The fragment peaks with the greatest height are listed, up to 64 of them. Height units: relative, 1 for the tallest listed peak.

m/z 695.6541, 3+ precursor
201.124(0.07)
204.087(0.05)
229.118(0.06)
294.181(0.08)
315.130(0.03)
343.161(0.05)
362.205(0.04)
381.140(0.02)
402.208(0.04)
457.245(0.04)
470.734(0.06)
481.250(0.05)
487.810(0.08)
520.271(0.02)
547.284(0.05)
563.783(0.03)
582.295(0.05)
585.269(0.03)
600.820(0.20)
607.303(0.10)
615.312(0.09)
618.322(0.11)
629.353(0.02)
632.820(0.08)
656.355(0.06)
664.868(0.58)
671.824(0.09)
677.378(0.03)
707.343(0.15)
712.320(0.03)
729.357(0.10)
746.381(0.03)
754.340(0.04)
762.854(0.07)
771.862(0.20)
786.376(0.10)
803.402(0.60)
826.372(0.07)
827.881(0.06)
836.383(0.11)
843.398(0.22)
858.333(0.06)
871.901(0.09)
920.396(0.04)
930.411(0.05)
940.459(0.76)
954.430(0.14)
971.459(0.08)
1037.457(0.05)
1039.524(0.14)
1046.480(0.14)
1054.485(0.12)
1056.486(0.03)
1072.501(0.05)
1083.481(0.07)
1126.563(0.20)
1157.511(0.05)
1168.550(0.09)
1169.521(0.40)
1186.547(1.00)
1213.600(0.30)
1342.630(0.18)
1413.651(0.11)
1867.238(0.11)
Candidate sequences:
- VENAEEAESSVHGQAGQNTK, 0.99
Molecular formula: C83H133N27O36
Theoretical neutral mass: 2083.9407 Da
Error: -0.1 ppm
Bonds covered: 15 of 19
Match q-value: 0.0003
Protein: Dentin sialophosphoprotein (Dspp, P97399)
Protein's organism: Mus musculus
Observed mass: 2083.940 Da
Residues whose order the peaks leave open: V1-E2, G16-Q17, N18-K20
Peak annotations: y3 +NTK 362.205, y5 +GQ 547.284, y6 +A 618.322, y7 +Q 746.381, y8 +G 803.402, y8²⁺ 402.208, y9 +H 940.459, y9²⁺ 470.734, y10 +V 1039.524, y10²⁺ 520.271, y11 +S 1126.563, y11²⁺ 563.783, y12 +S 1213.600, y12²⁺ 607.303, y13 +E 1342.630, y13²⁺ 671.824, y14²⁺ +A 707.343, y15²⁺ +E 771.862, y16²⁺ +E 836.383, y17²⁺ +A 871.901, b2 +VE 229.118, b3 +N 343.161, y7-NH3 729.357, y8-NH3 786.376, y15-H2O²⁺ 762.854, y16-NH3²⁺ 827.881, y18-NH3²⁺ 920.396, a2 201.124, internal ENA 315.130

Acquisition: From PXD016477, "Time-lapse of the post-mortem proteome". Organism(s): Mus musculus. This study follows the proteome of the mouse mandible (dentary) through post-mortem time to see which cellular pathways persist or change after death. Dentaries from adult male mice kept at 21 °C after death were collected at 1, 3, 6, 24, 96, 168 and 720 h post-mortem, with three or four dentaries per time point, and compared by label-free spectral counting. enzyme=trypsin. Acquisition was done on Q Exactive.